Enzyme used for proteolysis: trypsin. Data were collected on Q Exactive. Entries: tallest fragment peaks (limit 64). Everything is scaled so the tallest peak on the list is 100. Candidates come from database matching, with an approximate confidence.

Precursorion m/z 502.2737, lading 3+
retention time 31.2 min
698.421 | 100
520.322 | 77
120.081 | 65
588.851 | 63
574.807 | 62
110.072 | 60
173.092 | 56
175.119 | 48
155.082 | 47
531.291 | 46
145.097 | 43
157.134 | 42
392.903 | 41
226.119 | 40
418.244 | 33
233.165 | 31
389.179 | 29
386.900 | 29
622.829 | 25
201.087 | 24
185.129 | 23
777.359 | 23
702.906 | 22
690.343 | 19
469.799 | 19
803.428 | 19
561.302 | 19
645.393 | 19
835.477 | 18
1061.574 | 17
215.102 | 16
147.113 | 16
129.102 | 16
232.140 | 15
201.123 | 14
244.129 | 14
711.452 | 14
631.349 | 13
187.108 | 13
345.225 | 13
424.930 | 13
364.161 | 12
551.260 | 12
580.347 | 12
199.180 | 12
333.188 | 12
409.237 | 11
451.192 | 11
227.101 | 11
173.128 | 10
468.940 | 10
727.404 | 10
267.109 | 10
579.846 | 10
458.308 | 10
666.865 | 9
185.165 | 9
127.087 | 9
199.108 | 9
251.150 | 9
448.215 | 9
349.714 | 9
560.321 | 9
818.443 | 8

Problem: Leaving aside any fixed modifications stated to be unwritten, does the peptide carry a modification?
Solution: No.

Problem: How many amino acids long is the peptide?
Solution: It has 14 residues.

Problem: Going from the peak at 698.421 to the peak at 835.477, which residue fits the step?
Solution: A difference of 137.056 is observed; it matches histidine (H), residue mass 137.059.

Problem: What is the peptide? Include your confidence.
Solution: ATAISPEHPVLVDR
Match confidence: high

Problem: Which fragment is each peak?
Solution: y1 at 175.119; y6 at 698.421; y6++ at 349.714; y7 at 835.477; y7++ at 418.244; y9 at 1061.574; y9++ at 531.291; y10++ at 574.807; y11++ at 631.349; y12++ at 666.865; b2 at 173.092; b3 at 244.129; y7-H2O++ at 409.237; b2-H2O at 155.082; b3-H2O at 226.119; a2 at 145.097; AI-CO internal at 157.134; IS-CO internal at 173.128; AI internal at 185.129; VD-CO internal at 187.108; PE-CO internal at 199.108; IS internal at 201.123; VD internal at 215.102; PE internal at 227.101; EH internal at 267.109; PEH internal at 364.161; SPEH internal at 451.192; H immonium at 110.072